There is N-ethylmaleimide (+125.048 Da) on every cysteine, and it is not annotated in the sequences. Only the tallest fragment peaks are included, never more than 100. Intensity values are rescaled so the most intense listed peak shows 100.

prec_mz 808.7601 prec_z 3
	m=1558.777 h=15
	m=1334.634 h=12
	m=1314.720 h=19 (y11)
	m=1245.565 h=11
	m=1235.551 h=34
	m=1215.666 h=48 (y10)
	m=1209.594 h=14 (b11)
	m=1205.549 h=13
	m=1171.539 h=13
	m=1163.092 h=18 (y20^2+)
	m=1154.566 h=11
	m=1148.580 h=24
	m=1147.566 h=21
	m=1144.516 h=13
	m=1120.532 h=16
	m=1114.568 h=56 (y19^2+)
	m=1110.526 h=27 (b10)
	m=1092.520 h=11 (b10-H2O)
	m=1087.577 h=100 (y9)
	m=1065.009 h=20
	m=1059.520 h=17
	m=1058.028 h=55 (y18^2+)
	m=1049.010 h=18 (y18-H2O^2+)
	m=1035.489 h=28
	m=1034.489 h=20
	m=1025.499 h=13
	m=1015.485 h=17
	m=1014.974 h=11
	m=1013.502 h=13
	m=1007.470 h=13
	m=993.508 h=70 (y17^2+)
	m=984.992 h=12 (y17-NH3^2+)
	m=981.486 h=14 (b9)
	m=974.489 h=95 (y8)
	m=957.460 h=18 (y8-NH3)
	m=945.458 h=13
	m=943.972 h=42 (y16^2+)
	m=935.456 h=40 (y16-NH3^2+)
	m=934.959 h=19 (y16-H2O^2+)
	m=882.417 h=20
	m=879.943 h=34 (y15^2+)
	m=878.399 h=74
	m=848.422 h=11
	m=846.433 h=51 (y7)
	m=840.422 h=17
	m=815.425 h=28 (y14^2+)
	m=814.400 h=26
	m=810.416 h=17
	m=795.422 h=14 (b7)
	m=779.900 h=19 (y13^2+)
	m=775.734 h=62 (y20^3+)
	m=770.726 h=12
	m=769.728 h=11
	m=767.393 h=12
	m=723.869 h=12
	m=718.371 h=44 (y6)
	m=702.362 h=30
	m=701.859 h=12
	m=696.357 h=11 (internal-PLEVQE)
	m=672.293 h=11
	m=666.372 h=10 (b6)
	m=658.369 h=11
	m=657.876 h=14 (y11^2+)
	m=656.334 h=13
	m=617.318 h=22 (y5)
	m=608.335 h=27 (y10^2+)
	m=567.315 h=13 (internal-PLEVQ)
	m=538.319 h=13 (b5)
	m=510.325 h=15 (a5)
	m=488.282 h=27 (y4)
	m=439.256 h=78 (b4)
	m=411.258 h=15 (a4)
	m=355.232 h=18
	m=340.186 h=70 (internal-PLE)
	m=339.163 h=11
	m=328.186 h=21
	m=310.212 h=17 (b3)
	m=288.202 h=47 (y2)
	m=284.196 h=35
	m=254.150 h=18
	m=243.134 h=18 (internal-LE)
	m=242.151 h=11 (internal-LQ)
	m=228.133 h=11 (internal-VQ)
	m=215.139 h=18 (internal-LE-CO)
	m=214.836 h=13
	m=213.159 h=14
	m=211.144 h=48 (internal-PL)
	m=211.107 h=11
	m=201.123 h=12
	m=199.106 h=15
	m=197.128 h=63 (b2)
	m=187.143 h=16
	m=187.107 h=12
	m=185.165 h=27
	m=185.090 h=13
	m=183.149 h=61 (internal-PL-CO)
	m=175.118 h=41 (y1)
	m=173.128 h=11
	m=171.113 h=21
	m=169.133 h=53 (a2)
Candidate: VPLEVQEADEVKLQQTEAELR
Assignment confidence: firm
Modifications: none | Calculated mass: 2423.2544 Da | Bonds covered: 19 of 20

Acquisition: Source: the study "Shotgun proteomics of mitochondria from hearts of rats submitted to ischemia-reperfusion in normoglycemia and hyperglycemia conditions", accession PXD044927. The sample under study is from Rattus norvegicus. Study of how hyperglycemia affects heart sensitivity to ischemia-reperfusion. Isolated rat hearts were perfused ex vivo with normoglycemic or hyperglycemic Krebs-Henseleit buffer and submitted to ischemia-reperfusion, and cardiac mitochondria were analysed by label-free shotgun proteomics. Conditions of this sample: material: cardiac mitochondria; treatment: ex vivo ischemia-reperfusion; medium: hyperglycemic Krebs-Henseleit buffer. enzyme=trypsin. Instrument for these spectra: Q Exactive HF.